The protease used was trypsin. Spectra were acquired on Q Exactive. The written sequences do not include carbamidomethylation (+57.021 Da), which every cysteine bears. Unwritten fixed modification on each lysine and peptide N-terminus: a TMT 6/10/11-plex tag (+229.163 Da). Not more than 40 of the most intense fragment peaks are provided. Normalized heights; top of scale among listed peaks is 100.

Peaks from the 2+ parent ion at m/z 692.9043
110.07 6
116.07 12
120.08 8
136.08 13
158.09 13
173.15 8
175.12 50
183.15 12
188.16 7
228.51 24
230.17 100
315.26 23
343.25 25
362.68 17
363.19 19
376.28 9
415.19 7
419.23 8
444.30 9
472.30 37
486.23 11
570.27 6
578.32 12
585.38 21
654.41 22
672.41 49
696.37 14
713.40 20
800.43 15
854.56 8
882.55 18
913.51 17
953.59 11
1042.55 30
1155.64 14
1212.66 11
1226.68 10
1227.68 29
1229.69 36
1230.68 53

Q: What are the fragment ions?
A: [(175.12, "y(1)"), (713.40, "y(6)"), (800.43, "y(7)"), (913.51, "y(8)"), (1042.55, "y(9)"), (343.25, "b(1)"), (472.30, "b(2)"), (585.38, "b(3)"), (672.41, "b(4)"), (882.55, "b(6)"), (953.59, "b(7)"), (158.09, "y(1)-NH3"), (415.19, "y(3)-NH3"), (486.23, "y(4)-NH3"), (696.37, "y(6)-NH3"), (654.41, "b(4)-H2O"), (315.26, "a(1)"), (444.30, "a(2)"), (854.56, "a(6)"), (230.17, "intact tag")]

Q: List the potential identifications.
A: LELSPIAQER
Confidence: 0.99
Other candidates: none